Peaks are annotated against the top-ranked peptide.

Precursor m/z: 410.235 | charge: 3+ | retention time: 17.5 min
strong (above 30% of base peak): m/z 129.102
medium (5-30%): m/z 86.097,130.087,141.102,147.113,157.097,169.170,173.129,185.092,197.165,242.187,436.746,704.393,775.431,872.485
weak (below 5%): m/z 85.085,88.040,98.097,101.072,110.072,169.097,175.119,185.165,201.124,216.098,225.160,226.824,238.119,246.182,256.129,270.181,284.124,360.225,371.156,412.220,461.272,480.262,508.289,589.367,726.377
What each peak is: 147.113 = y1 | 246.182 = y2 | 360.225 = y3 | 461.272 = y4 | 589.367 = y5 | 704.393 = y6 | 775.431 = y7 | 872.485 = y8 | 436.746 = y8(2+) | 480.262 = y9(2+) | 157.097 = b1 | 270.181 = b2 | 130.087 = y1-17 | 129.102 = a1 | 242.187 = a2 | 141.102 = internal PA-28 | 169.097 = internal PA | 173.129 = internal LS-28 | 185.092 = internal SP | 201.124 = internal LS | 216.098 = internal TN | 238.119 = internal SPA-18 | 256.129 = internal SPA | 284.124 = internal PAD | 371.156 = internal SPAD | 412.220 = internal PADK | 86.097 = L/I immonium | 88.040 = D immonium
Top candidate: [Carbamidomethyl]-VLSPADKTNVK (strong, 90%)
PTMs: carbamidomethylation on the N-terminus; Calculated monoisotopic mass: 1227.6823 Da; Share of listed intensity explained: 89%; Backbone bonds with an ion: 10 of 10; From protein: Hemoglobin subunit alpha (HBA1, P69905); Protein's organism: Homo sapiens; Precursor neutral mass: 1227.683 Da; Residues whose order the peaks leave open: none

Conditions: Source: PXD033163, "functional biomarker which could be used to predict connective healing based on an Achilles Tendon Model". Source organism: Homo sapiens. Experimental condition: material: Achilles tendon biopsy; clinical group: acute Achilles tendon rupture; method: C18 nanoLC, Q Exactive HF, data-dependent HCD. Proteolysis was carried out with trypsin. Fragmentation used: HCD.